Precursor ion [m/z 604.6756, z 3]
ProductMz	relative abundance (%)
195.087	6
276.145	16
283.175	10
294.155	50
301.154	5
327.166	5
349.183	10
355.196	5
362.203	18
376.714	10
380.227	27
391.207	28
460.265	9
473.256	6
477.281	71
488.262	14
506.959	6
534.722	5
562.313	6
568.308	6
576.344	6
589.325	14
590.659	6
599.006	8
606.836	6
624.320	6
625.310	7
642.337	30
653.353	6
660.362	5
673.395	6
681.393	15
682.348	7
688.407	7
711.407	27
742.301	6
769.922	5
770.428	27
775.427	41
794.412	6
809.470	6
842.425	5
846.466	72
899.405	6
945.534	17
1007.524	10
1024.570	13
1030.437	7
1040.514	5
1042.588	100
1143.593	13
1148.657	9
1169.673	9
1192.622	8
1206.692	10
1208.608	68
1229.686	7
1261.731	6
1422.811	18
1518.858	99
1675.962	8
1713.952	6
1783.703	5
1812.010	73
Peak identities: 195.09 b2; 276.15 b3-H2O; 283.18 internal PGK; 294.16 b3; 349.18 internal PPPG; 355.20 internal PVAS; 362.20 y3; 376.71 b8-H2O^2; 380.23 internal PPGK; 391.21 b4; 460.27 a5; 477.28 internal PPPGK; 488.26 b5; 506.96 y15^3; 568.31 internal PVASVN; 589.33 y5; 599.01 precursor-NH3^3; 624.32 b7-H2O; 642.34 b7; 660.36 b14-H2O^2; 688.41 y6; 711.41 y14^2; 770.43 b8; 775.43 y7; 809.47 y16^2; 846.47 y8; 945.53 y9; 1024.57 y10-H2O; 1042.59 y10; 1518.86 y15; 1812.01 precursor
Proposed sequence: HGVPPPGKPVASVNISQK
Est. probability: 99%
Alternative assignments: none close
Mods: none
Monoisotopic mass: 1811.0054 Da
Matched intensity: 73%
Protein's organism: Mus musculus
Neutral mass: 1811.005 Da

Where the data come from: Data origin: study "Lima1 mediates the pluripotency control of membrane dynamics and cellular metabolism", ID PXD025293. The analysed material came from Mus musculus. Conditions of this sample: treatment: proximity-dependent biotinylation of Lima1 interactors; extract: anti-biotin antibody enrichment of biotinylated peptides. Protein cleavage by trypsin. MS instrument: timsTOF Pro. Fragments with a clear isotope pattern were recalculated as singly charged ions.